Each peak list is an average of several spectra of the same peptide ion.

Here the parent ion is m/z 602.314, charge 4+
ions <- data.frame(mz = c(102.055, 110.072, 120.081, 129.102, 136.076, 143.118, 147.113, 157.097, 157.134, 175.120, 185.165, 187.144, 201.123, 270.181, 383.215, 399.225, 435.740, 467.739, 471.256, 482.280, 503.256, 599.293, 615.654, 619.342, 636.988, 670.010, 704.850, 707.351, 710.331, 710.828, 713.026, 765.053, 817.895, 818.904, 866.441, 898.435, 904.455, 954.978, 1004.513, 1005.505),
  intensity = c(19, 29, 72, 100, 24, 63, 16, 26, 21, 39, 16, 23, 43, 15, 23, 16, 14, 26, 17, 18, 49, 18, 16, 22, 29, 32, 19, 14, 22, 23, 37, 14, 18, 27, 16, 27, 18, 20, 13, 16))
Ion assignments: y1 at 175.120 | y3 at 383.215 | y4 at 482.280 | y5 at 619.342 | y8++ at 467.739 | y9 at 1005.505 | y9++ at 503.256 | y16++ at 898.435 | y16+++ at 599.293 | y17++ at 954.978 | y17+++ at 636.988 | y18++ at 1004.513 | y18+++ at 670.010 | y19+++ at 713.026 | y21+++ at 765.053 | b3 at 270.181 | b4 at 399.225 | y8-CH4SO++ at 435.740 | y9-CH4SO++ at 471.256 | y16-CH4SO++ at 866.441 | a2 at 143.118 | int. GV-CO at 129.102 | int. GV at 157.097 | immonium E at 102.055 | immonium H at 110.072 | immonium Y at 136.076
Peptide: LGVEVIAVDRYADAPAM(ox)HVAHR
Confidence: confident
PTMs: oxidation on M17 | Elemental formula: C105H168N32O31S | Explained intensity: 67% | Bond coverage: 11 of 21 | Protein: Formate-dependent phosphoribosylglycinamide formyltransferase (purT, P33221) | Taxon: Escherichia coli

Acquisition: Species sampled: Escherichia coli. Fragment ions were generated by HCD.